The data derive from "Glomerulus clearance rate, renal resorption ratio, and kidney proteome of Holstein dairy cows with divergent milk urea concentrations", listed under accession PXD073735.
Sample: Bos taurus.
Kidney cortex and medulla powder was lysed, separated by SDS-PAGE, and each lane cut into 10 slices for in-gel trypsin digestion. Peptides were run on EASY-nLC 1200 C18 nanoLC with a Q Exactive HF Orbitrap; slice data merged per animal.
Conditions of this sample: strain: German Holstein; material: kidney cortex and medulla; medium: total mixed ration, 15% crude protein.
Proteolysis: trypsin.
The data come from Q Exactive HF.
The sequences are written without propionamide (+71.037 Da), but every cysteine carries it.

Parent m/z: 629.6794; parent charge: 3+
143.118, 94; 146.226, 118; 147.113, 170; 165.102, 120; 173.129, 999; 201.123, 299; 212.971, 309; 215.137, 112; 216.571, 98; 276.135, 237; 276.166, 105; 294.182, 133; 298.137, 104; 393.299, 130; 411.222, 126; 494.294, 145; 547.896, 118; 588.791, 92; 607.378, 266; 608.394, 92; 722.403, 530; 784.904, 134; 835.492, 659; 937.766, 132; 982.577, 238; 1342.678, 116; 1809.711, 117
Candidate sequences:
1) SIFQTLNTFLDLSLFK - confident
Mods: none; Calculated monoisotopic mass: 1886.0190 Da; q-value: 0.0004; Taxon: Bos taurus
Labelled peaks: y1 at 147.113; a2 at 173.129; b2 at 201.123; int TL at 215.137; int FQ at 276.135; y2 at 294.182; y4 at 494.294; y5 at 607.378; y6 at 722.403; y7 at 835.492; y8 at 982.577